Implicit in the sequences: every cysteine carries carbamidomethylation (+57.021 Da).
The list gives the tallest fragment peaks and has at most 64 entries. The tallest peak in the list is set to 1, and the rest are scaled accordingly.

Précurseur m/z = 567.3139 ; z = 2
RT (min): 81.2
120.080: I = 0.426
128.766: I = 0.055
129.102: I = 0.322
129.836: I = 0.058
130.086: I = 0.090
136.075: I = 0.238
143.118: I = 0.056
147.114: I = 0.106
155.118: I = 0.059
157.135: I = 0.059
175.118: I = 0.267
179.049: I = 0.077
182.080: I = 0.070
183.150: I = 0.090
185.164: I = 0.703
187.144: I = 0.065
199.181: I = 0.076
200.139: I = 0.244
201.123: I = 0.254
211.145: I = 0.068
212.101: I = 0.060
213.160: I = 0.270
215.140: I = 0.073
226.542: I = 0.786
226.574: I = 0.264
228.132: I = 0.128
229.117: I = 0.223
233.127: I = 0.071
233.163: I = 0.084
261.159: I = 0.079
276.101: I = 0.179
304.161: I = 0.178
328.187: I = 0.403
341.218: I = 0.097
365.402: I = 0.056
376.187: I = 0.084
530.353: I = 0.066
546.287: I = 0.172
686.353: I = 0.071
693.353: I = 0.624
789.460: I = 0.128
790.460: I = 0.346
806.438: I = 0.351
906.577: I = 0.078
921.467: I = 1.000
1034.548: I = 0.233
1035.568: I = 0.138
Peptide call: VLDIFLEER
Conf.: 99%
Elemental formula: C52H84N12O16
Monoisotopic mass: 1132.6128 Da
Backbone bonds with an ion: 7 of 8
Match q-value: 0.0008
From protein: GGDEF domain-containing protein (CBS1_02110, A0ABX5QQD4)
Taxon: Fervidobacterium changbaicum
Precursor neutral mass: 1132.613 Da
Labelled peaks: 175.12: y1 +R | 304.16: y2 +E | 546.29: y4 +LE | 693.35: y5 +F | 806.44: y6 +I | 921.47: y7 +D | 1034.55: y8 +L | 213.16: b2 +VL | 328.19: b3 +D | 185.16: a2 | 201.12: internal LD-CO | 229.12: internal LD | 233.16: internal IF-CO | 261.16: internal IF | 376.19: internal DIF | 120.08: Imm-F

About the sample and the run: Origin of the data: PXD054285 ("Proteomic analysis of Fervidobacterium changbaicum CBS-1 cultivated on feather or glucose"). Taxon: Fervidobacterium changbaicum. Peptides were generated by digestion with trypsin. MS instrument: Orbitrap Exploris 480.